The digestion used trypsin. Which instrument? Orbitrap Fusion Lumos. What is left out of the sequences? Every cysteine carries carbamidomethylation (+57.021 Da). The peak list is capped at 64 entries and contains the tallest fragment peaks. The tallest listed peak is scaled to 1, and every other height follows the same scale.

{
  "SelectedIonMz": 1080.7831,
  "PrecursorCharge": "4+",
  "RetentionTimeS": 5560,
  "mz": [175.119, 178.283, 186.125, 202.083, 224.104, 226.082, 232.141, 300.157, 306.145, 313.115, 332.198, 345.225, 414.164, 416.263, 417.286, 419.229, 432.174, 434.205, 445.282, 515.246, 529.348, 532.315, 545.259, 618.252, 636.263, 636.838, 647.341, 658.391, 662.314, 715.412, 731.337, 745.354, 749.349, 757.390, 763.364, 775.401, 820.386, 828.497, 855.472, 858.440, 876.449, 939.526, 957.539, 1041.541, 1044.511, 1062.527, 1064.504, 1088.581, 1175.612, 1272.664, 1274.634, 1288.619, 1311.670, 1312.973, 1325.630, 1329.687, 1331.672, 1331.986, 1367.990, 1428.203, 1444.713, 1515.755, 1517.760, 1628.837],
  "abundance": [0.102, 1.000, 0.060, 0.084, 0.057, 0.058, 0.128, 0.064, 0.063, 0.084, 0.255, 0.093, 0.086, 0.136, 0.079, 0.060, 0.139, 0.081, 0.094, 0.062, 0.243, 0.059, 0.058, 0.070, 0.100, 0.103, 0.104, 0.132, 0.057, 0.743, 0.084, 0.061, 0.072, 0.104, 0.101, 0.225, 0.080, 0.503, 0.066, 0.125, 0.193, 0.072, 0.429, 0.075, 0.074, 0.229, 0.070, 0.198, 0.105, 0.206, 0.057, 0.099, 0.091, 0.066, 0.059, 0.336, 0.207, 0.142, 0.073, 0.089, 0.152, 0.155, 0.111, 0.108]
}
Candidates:
- SNQGTCYNQRPIVSVGDEVEKGEILADGPSM[+15.9949]EKGELALGR (about even)
Precursor neutral mass: 4319.103 Da
Peak identities:
y1 175.119
b2 202.083
y2 232.141
b3-NH3 313.115
y3 345.225
y4 416.263
y5 529.348
y6 658.391
y7 715.412